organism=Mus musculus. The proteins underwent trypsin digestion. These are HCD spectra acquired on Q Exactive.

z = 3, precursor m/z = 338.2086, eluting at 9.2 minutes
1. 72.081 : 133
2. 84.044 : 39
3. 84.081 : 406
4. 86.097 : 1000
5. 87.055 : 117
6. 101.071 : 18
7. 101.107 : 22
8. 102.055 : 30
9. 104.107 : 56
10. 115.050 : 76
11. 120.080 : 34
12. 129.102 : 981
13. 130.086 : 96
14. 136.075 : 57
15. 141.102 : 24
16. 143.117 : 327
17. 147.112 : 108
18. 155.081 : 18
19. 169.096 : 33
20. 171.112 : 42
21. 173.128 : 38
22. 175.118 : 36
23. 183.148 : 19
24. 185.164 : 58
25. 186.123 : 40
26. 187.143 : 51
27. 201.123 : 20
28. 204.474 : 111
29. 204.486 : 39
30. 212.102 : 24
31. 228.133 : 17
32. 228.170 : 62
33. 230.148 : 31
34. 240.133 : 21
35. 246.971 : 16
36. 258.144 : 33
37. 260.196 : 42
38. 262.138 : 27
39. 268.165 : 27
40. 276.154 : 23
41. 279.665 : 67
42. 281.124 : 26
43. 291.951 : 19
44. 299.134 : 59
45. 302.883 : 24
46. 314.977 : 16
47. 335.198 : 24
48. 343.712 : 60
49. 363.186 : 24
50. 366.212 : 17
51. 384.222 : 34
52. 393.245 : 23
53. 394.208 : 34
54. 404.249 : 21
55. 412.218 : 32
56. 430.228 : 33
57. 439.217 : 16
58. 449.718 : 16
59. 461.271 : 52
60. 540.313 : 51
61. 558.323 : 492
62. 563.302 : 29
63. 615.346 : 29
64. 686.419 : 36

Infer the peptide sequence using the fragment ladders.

With m/z 338.2086 and charge 3+, the precursor has a neutral mass of 1011.604 Da.

For the y series, read from the C-terminus and start from water plus a proton (19.018):
y1 147.112: +128.094 = K
y2 260.196: +113.084 = L/I
y4 404.249: +144.053 = a gap consistent with G + S
y5 461.271: +57.022 = G
y6 558.323: +97.052 = P
y7 686.419: +128.096 = K
MH+ minus the last y ion: 326.19 = an unresolved gap

b ladder (N-terminus first), start = proton (1.007):
b(n) 115.050: +114.043 = maybe N, or G + G
b(n) 228.133: +113.083 = L/I

From b 228.133, y 686.419 and the neutral mass: 99.07 = V

The steps fix [114.043 Da]LVKPG[144.053 Da]LK, where a mass stands for residues that they leave open. L stands for leucine or isoleucine, which have the same mass.

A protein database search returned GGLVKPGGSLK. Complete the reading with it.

GG accounts for the 114.043 gap (calc. 114.043).
GS accounts for the 144.053 gap (calc. 144.053).
Peptide mass: 1011.608 Da (calculated).

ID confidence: 0.99
Peak assignments:
ion	m/z
imm(V)	72.081
imm(K-NH3)	84.081
imm(L/I)	86.097
a2	87.055
imm(K)	101.107
b2	115.050
y1-H2O	129.102
y1-NH3	130.086
GL-CO internal	143.117
y1	147.112
PG internal	155.081
GL internal	171.112
SL-CO internal	173.128
SL internal	201.123
PGG internal	212.102
b3	228.133
VK internal	228.170
GSL-H2O internal	240.133
GSL internal	258.144
y2	260.196
b6-NH3++	268.165
y6++	279.665
PGGS internal	299.134
y7-NH3++	335.198
y7++	343.712
y8++	393.245
y4	404.249
PGGSL internal	412.218
y5	461.271
y6-H2O	540.313
y6	558.323
y7	686.419